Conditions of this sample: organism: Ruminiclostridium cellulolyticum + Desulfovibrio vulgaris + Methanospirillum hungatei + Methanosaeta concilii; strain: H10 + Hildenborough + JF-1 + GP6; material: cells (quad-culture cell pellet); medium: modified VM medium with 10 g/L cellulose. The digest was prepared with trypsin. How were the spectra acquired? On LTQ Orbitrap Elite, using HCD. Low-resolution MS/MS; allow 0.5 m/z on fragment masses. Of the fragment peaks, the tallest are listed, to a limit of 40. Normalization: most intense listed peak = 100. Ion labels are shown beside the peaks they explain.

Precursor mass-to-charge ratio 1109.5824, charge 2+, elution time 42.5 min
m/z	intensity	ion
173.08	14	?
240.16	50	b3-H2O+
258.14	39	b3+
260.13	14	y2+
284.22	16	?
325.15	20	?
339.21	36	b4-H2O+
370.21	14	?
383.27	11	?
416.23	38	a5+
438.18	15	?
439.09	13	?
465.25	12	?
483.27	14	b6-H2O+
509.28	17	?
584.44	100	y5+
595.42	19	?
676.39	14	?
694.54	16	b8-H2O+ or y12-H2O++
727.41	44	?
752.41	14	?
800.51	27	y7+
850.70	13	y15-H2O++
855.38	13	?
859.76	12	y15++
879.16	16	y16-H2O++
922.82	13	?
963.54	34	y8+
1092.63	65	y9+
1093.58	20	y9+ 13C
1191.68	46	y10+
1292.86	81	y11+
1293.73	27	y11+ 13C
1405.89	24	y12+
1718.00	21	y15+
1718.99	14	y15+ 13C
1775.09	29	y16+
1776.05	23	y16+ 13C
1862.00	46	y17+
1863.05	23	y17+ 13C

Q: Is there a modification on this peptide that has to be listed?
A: No, there is none to report.

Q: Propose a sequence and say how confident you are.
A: GVTVSGPNTLTVEYSEPVQLK (99%)

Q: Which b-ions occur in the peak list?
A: b3.

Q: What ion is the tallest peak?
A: The ion y5+ gives the peak at m/z 584.44; it corresponds to the last 5 residues (PVQLK), charge 1+.

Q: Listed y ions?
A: y2, y5, y7, y8, y9, y10, y11, y12, y15, y16 and y17.